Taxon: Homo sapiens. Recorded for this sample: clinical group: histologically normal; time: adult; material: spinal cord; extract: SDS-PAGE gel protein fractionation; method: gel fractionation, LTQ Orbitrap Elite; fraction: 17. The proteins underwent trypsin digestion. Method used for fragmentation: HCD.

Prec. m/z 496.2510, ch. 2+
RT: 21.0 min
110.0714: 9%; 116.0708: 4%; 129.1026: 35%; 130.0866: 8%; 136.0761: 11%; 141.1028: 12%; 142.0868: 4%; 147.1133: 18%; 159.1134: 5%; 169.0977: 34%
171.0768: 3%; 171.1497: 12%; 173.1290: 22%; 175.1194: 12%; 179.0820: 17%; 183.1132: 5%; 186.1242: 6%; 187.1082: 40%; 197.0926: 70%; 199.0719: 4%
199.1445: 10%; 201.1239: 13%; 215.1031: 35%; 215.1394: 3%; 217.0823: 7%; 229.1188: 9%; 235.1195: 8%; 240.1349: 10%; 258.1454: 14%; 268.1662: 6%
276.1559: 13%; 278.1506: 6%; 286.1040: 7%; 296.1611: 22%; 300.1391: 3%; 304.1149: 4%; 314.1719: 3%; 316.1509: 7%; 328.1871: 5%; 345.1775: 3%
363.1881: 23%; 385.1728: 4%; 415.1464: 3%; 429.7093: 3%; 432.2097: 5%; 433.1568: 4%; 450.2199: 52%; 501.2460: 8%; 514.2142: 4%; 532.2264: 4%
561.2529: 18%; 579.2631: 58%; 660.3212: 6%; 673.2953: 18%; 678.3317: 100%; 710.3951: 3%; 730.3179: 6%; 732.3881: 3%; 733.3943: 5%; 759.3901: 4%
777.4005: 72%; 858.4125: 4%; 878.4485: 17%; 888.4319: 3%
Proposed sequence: [Acetyl]-ATVVESSEK (almost certain)
Chemical formula: C41H70N10O18
Matched intensity: 76%
Backbone bonds with an ion: 8 of 8
Species: Homo sapiens
Fragment ions: [(678.3317, "y6"), (777.4005, "y7"), (197.0926, "b2-H2O"), (579.2631, "y5"), (450.2199, "y4"), (187.1082, "a2"), (215.1031, "b2"), (129.1026, "y1-H2O"), (363.1881, "y3"), (173.1290, "internal TV-CO"), (296.1611, "b3-H2O"), (147.1133, "y1"), (561.2529, "y5-H2O"), (878.4485, "y8"), (258.1454, "y2-H2O"), (276.1559, "y2"), (201.1239, "internal TV"), (171.1497, "internal VV-CO"), (199.1445, "internal VV"), (229.1188, "internal VE"), (130.0866, "y1-NH3"), (286.1040, "internal ESS-H2O"), (217.0823, "internal ES"), (316.1509, "internal VES"), (660.3212, "y6-H2O"), (328.1871, "internal VVE"), (183.1132, "internal TV-H2O"), (432.2097, "y4-H2O"), (759.3901, "y7-H2O"), (304.1149, "internal ESS"), (433.1568, "internal ESSE"), (199.0719, "internal ES-H2O"), (314.1719, "b3"), (345.1775, "y3-H2O")]